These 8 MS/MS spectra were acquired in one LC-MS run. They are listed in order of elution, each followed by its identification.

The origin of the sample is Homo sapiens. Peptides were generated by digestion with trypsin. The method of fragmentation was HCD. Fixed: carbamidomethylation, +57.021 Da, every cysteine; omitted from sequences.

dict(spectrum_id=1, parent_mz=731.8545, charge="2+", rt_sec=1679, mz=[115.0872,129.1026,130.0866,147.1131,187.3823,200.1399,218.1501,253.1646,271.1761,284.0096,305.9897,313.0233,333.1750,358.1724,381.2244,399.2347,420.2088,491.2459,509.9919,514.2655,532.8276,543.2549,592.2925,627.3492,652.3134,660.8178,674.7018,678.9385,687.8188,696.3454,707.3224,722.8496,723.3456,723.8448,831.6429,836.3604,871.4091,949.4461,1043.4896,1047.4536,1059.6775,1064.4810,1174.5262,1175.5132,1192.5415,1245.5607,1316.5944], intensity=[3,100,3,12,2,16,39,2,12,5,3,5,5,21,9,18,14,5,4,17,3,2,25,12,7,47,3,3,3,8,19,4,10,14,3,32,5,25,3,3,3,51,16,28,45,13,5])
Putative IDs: {"AAKQDIEDTASDAK": 0.99}
PTMs: none
Matched intensity: 91%
Organism: Homo sapiens
Peaks accounted for: 115.0872 -> a2, 129.1026 -> y1-H2O, 130.0866 -> y1-NH3, 147.1131 -> y1, 200.1399 -> y2-H2O, 218.1501 -> y2, 253.1646 -> b3-H2O, 271.1761 -> b3, 333.1750 -> y3, 381.2244 -> b4-H2O, 399.2347 -> b4, 420.2088 -> y4, 491.2459 -> y5, 514.2655 -> b5, 592.2925 -> y6, 627.3492 -> b6, 660.8178 -> y12(2+), 687.8188 -> y13-NH3(2+), 696.3454 -> y13(2+), 707.3224 -> y7, 722.8496 -> prec-H2O(2+), 723.3456 -> prec-NH3(2+), 723.8448 -> prec-NH3(2+)+i, 836.3604 -> y8, 871.4091 -> b8, 949.4461 -> y9, 1043.4896 -> b10, 1047.4536 -> y10-NH3, 1064.4810 -> y10, 1174.5262 -> y11-H2O, 1175.5132 -> y11-NH3, 1192.5415 -> y11, 1245.5607 -> b12, 1316.5944 -> b13

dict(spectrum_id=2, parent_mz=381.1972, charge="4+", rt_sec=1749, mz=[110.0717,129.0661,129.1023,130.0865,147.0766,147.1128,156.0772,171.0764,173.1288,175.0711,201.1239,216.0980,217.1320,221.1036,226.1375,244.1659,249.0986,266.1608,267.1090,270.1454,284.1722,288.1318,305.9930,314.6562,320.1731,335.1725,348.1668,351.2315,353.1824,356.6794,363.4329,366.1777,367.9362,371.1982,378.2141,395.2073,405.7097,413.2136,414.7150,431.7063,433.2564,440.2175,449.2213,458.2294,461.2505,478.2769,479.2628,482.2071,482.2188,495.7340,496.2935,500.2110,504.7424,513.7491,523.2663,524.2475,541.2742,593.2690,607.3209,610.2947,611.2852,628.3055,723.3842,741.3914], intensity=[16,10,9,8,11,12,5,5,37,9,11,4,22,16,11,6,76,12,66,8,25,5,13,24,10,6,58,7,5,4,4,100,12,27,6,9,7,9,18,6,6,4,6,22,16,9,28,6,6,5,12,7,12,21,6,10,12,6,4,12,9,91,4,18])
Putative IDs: {"EHVLQSSLSQEHK": 0.99}
PTMs: none
Matched intensity: 78%
Organism: Homo sapiens
Peaks accounted for: 110.0717 -> imm H, 129.1023 -> y1-H2O, 130.0865 -> y1-NH3, 147.0766 -> int(SS-CO), 147.1128 -> y1, 173.1288 -> int(SL-CO), 175.0711 -> int(SS), 201.1239 -> int(SL), 216.0980 -> int(QS), 249.0986 -> b2-H2O, 266.1608 -> y2-H2O, 267.1090 -> b2, 284.1722 -> y2, 314.6562 -> y5(2+), 348.1668 -> b3-H2O, 366.1777 -> b3, 371.1982 -> y6(2+), 395.2073 -> y3-H2O, 405.7097 -> y7-H2O(2+), 413.2136 -> y3, 414.7150 -> y7(2+), 449.2213 -> y8-H2O(2+), 458.2294 -> y8(2+), 461.2505 -> b4-H2O, 478.2769 -> int(HVLQ), 479.2628 -> b4, 513.7491 -> y9-NH3(2+), 523.2663 -> y4-H2O, 524.2475 -> y4-NH3, 541.2742 -> y4, 607.3209 -> b5, 610.2947 -> y5-H2O, 611.2852 -> y5-NH3, 628.3055 -> y5, 723.3842 -> y6-H2O, 741.3914 -> y6

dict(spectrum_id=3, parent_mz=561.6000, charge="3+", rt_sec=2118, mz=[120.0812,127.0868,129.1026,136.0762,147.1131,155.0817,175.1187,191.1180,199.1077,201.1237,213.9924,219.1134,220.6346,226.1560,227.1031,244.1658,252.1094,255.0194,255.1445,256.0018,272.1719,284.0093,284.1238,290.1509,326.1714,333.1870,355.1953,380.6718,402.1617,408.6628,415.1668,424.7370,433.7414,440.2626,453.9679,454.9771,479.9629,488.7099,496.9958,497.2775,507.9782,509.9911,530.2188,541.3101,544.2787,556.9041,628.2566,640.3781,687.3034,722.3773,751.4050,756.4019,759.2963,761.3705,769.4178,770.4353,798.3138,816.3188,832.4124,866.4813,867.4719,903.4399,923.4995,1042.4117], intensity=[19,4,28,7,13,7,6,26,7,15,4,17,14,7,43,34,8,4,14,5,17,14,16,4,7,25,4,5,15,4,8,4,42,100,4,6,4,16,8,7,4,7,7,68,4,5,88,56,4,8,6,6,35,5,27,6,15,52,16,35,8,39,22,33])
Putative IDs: {"(+42.01)-GSESPEMGPEVTPAPR": 0.90}
PTMs: acetylation on the N-terminus
Matched intensity: 39%
Organism: Homo sapiens
Peaks accounted for: 175.1187 -> y1, 220.6346 -> y4(2+), 255.1445 -> y2-NH3, 272.1719 -> y2, 284.1238 -> int(GPE), 326.1714 -> int(PEV), 415.1668 -> int(PEMG), 424.7370 -> y8-H2O(2+), 433.7414 -> y8(2+), 440.2626 -> y4, 541.3101 -> y5, 640.3781 -> y6, 751.4050 -> y7-H2O, 769.4178 -> y7, 866.4813 -> y8, 923.4995 -> y9

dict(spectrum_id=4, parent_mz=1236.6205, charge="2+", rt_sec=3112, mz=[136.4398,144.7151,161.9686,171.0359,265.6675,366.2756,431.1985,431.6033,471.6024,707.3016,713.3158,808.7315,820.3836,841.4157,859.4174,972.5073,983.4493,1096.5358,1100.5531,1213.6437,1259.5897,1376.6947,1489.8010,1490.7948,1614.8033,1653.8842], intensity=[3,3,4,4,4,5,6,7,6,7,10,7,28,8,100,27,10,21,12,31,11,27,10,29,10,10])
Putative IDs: {"FSDNDKLYLYLQLPSGPTTGDK": 0.90}
PTMs: none
Matched intensity: 73%
Organism: Homo sapiens
Peaks accounted for: 707.3016 -> b6, 820.3836 -> b7, 841.4157 -> y9-H2O, 859.4174 -> y9, 972.5073 -> y10, 983.4493 -> b8, 1096.5358 -> b9, 1100.5531 -> y11, 1213.6437 -> y12, 1259.5897 -> b10, 1376.6947 -> y13, 1489.8010 -> y14

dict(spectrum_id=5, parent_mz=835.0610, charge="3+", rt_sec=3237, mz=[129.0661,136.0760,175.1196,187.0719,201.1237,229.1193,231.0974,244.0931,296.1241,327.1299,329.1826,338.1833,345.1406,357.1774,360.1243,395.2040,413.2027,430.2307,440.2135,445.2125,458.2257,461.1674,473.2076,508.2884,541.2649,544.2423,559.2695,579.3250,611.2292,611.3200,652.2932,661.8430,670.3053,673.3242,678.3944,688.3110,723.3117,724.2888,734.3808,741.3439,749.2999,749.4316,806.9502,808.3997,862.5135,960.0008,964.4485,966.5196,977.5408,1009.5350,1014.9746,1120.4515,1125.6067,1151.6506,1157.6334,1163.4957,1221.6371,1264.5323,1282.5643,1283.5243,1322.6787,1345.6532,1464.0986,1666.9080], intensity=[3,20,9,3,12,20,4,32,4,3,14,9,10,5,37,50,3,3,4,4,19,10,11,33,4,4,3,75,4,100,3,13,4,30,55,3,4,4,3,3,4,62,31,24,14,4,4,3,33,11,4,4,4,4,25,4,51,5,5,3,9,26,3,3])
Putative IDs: {"GADLTTEADSGYTPM(+15.99)DLAVALGYR": 0.99}
PTMs: oxidation on M15
Matched intensity: 79%
Organism: Homo sapiens
Peaks accounted for: 129.0661 -> b2, 136.0760 -> imm Y, 175.1196 -> y1, 187.0719 -> int(AD), 201.1237 -> int(DL-CO), 229.1193 -> int(DL), 231.0974 -> int(TE), 244.0931 -> b3, 329.1826 -> a4, 338.1833 -> y2, 357.1774 -> b4, 360.1243 -> int(PM(+15.99)D), 395.2040 -> y3, 430.2307 -> a5, 440.2135 -> b5-H2O, 458.2257 -> b5, 461.1674 -> int(TPM(+15.99)D), 473.2076 -> int(PM(+15.99)DL), 508.2884 -> y4, 541.2649 -> b6-H2O, 544.2423 -> int(PM(+15.99)DLA), 559.2695 -> b6, 579.3250 -> y5, 611.3200 -> y11(2+), 661.8430 -> y12(2+), 670.3053 -> b7-H2O, 678.3944 -> y6, 688.3110 -> b7, 741.3439 -> b8-H2O, 749.4316 -> y7, 862.5135 -> y8, 964.4485 -> y18-NH3(2+), 977.5408 -> y9, 1014.9746 -> y19-NH3(2+), 1157.6334 -> y11-CH4SO, 1163.4957 -> b12-H2O, 1221.6371 -> y11, 1264.5323 -> b13-H2O, 1322.6787 -> y12

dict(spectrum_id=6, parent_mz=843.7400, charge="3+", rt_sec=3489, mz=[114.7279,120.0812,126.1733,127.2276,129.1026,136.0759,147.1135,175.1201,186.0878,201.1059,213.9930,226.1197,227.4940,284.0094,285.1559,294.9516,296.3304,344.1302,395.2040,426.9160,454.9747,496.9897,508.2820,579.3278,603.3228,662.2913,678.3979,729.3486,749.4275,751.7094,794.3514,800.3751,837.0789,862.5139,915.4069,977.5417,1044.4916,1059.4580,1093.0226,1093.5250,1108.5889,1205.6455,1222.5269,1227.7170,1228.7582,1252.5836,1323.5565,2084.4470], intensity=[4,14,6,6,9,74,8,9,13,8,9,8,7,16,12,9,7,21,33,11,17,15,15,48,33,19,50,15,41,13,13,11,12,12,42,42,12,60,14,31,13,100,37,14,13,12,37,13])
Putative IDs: {"(+42.01)-GADLTTEADSGYTPMDLAVALGYR": 0.90}
PTMs: acetylation on the N-terminus
Matched intensity: 47%
Organism: Homo sapiens
Peaks accounted for: 136.0759 -> imm Y, 175.1201 -> y1, 344.1302 -> int(PMD), 395.2040 -> y3, 508.2820 -> y4, 579.3278 -> y5, 603.3228 -> y11(2+), 678.3979 -> y6, 749.4275 -> y7, 862.5139 -> y8, 977.5417 -> y9, 1108.5889 -> y10, 1205.6455 -> y11

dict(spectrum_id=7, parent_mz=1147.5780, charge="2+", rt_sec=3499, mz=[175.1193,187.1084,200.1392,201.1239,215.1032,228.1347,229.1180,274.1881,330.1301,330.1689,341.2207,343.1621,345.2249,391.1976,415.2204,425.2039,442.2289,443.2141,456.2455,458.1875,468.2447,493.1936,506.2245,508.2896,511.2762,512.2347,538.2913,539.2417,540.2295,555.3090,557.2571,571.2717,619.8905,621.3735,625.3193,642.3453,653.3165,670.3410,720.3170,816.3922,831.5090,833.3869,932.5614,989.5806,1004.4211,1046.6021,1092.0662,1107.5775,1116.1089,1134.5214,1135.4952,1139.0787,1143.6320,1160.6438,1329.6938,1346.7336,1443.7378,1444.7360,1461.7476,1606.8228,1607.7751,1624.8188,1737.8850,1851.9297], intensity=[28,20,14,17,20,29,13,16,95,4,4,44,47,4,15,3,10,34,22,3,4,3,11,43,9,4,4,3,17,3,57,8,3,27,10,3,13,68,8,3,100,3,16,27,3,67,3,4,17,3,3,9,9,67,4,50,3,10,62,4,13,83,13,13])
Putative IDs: {"DVDINIYDWNGGTPLLYAVR": 0.99}
PTMs: none
Matched intensity: 91%
Organism: Homo sapiens
Peaks accounted for: 175.1193 -> y1, 187.1084 -> a2, 200.1392 -> int(IN-CO), 201.1239 -> int(DI-CO), 215.1032 -> b2, 228.1347 -> int(IN), 229.1180 -> int(DI), 274.1881 -> y2, 330.1301 -> b3, 341.2207 -> int(INI), 343.1621 -> int(DIN), 345.2249 -> y3, 391.1976 -> int(NIY), 415.2204 -> a4, 425.2039 -> b4-H2O, 442.2289 -> int(VDIN), 443.2141 -> b4, 456.2455 -> int(DINI), 506.2245 -> int(NIYD), 508.2896 -> y4, 539.2417 -> b5-H2O, 540.2295 -> b5-NH3, 557.2571 -> b5, 621.3735 -> y5, 642.3453 -> a6, 653.3165 -> b6-NH3, 670.3410 -> b6, 831.5090 -> y7, 932.5614 -> y8, 989.5806 -> y9, 1046.6021 -> y10, 1134.5214 -> b9, 1160.6438 -> y11, 1329.6938 -> y12-NH3, 1346.7336 -> y12, 1443.7378 -> y13-H2O, 1444.7360 -> y13-NH3, 1461.7476 -> y13, 1607.7751 -> y14-NH3, 1624.8188 -> y14, 1737.8850 -> y15, 1851.9297 -> y16

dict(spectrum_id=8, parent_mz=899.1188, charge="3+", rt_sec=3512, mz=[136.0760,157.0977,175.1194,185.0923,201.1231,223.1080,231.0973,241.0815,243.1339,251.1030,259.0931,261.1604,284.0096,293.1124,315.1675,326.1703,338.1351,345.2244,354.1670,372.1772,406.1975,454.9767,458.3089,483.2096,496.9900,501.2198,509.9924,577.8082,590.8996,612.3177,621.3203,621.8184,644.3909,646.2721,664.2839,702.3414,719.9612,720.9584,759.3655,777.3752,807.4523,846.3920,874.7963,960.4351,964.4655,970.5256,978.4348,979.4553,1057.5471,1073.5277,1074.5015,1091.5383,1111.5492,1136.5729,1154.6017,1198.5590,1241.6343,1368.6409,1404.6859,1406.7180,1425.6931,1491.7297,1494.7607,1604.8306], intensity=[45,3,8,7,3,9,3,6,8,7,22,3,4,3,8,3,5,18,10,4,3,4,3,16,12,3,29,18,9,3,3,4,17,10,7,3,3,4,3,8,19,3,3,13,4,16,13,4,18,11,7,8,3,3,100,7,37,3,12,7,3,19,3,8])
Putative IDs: {"EEIEYLNSILSYSPSYYWIGIR": 0.98}
PTMs: none
Matched intensity: 78%
Organism: Homo sapiens
Peaks accounted for: 136.0760 -> imm Y, 157.0977 -> int(SP-CO), 175.1194 -> y1, 185.0923 -> int(SP), 201.1231 -> int(SI), 223.1080 -> int(SY-CO), 231.0973 -> a2, 241.0815 -> b2-H2O, 243.1339 -> int(EI), 251.1030 -> int(SY), 259.0931 -> b2, 293.1124 -> int(EY), 315.1675 -> int(LNS), 338.1351 -> int(SYS), 345.2244 -> y3, 354.1670 -> b3-H2O, 372.1772 -> b3, 406.1975 -> int(IEY), 458.3089 -> y4, 483.2096 -> b4-H2O, 501.2198 -> b4, 577.8082 -> y9(2+), 612.3177 -> y10-H2O(2+), 621.3203 -> y10(2+), 621.8184 -> y10(2+)+i, 644.3909 -> y5, 646.2721 -> b5-H2O, 664.2839 -> b5, 777.3752 -> b6, 807.4523 -> y6, 960.4351 -> b8-H2O, 970.5256 -> y7, 978.4348 -> b8, 1057.5471 -> y8, 1074.5015 -> b9-NH3, 1154.6017 -> y9, 1241.6343 -> y10, 1404.6859 -> y11, 1491.7297 -> y12